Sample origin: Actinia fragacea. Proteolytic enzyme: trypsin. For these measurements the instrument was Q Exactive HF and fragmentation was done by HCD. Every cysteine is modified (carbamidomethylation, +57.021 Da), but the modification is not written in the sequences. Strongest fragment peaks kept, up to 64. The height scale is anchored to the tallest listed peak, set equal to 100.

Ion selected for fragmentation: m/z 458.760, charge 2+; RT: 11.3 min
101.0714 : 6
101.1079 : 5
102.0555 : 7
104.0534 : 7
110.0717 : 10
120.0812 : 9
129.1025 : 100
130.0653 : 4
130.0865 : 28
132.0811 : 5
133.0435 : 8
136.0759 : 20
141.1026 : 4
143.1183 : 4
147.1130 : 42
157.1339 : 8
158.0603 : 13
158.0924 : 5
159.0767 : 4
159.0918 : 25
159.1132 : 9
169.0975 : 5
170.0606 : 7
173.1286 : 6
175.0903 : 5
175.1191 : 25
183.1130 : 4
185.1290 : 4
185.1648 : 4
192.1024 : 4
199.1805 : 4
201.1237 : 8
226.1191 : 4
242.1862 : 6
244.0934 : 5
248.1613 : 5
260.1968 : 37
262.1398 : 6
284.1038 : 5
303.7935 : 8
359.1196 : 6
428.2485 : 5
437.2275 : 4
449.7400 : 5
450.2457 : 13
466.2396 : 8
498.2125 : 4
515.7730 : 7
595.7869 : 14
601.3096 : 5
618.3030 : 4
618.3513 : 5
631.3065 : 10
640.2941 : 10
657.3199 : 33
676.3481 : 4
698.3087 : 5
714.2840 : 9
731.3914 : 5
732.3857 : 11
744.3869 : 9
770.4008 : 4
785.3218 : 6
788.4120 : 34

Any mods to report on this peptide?
No.

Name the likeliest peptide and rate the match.
KGLENDLK - 99%

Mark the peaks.
m/z 129.10: y1-18
m/z 147.11: y1
m/z 260.20: y2
m/z 788.41: y7
m/z 657.32: b6
m/z 130.09: y1-17
m/z 450.25: parent-17^2+
m/z 640.29: b6-17
m/z 102.06: E immonium
m/z 242.19: y2-18
m/z 359.12: int END
m/z 169.10: b2-17
m/z 731.39: y6
m/z 101.11: a1
m/z 428.25: b4
m/z 618.30: y5
m/z 770.40: b7